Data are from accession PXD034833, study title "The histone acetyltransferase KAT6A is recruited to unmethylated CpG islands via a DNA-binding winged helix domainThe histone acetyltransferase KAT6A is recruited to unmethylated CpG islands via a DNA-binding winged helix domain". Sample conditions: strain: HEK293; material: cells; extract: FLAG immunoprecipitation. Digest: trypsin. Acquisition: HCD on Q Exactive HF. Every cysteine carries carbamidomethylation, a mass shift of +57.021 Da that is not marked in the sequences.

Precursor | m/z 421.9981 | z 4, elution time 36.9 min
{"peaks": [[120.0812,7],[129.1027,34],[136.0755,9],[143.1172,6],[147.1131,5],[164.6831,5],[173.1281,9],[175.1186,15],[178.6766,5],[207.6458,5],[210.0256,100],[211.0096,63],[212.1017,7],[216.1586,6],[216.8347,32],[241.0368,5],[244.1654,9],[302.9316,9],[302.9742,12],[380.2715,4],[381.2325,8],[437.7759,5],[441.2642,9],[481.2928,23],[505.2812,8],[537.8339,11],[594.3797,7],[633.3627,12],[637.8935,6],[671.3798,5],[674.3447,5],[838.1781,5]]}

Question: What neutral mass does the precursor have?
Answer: 1683.963 Da, from (m/z − 1.00728) × 4.

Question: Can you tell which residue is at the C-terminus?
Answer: Arginine (R)

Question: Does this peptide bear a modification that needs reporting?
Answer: No, nothing to report.

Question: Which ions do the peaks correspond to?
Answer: 175.12 is y1, 216.16 is y3++, 633.36 is y5, 381.23 is y6++, 437.78 is y7++, 481.29 is y8++, 537.83 is y9++, 594.38 is y10++, 637.89 is y11++, 207.65 is y3-NH3++

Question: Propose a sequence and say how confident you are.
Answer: AGPNASIISLKSDKKR
Reliability: high
Runners-up: none in contention

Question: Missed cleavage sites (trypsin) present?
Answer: The chain stayed uncut after K11, K14 and K15, which makes 3.

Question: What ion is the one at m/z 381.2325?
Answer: The signal at m/z 381.2325 corresponds to y6++, namely the last 6 residues (KSDKKR), charge 2+.

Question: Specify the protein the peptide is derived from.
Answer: RNA cytidine acetyltransferase (NAT10, Q9H0A0), residues 979 to 994.